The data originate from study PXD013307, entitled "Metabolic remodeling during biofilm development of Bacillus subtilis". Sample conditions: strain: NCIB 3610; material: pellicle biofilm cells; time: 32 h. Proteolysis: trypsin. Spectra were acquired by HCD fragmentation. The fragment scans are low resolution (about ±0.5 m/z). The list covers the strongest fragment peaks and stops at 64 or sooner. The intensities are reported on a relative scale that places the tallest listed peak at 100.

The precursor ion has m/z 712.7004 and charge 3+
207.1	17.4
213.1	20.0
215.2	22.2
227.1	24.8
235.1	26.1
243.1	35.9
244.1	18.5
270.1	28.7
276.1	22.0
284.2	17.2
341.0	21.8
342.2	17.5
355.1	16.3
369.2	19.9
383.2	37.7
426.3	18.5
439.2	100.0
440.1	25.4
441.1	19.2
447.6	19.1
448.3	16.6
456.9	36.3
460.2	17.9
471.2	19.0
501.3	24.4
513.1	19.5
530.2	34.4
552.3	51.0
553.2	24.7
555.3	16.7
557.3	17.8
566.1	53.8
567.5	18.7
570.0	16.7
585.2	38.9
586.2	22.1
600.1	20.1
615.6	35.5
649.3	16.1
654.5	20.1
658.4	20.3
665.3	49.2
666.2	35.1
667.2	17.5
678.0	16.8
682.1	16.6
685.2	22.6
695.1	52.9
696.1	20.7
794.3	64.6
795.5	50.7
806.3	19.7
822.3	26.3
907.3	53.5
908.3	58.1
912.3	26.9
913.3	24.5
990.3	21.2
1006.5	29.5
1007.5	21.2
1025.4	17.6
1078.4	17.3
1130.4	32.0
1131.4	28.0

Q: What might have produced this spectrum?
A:
  EHGFNPTEFAVLELLYTR - 0.99

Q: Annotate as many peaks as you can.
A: [(439.2, "y3"), (794.3, "y6"), (566.1, "b10(2+)"), (907.3, "y7 or y15(2+)"), (552.3, "y4"), (665.3, "y5"), (585.2, "b5"), (456.9, "b8(2+)"), (615.6, "b11(2+)"), (530.2, "b9(2+)"), (1130.4, "b10"), (1006.5, "y8"), (1131.4, "b10 13C"), (912.3, "b8"), (440.1, "y3 13C"), (553.2, "y4 13C"), (276.1, "y2"), (1007.5, "y8 13C"), (471.2, "b4"), (682.1, "b6")]

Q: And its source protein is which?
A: Uncharacterized HTH-type transcriptional regulator YkoM (ykoM, O34949), residues 38 to 55.

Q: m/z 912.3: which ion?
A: The ion b8 gives the peak at m/z 912.3; it corresponds to the first 8 residues (EHGFNPTE), charge 1+.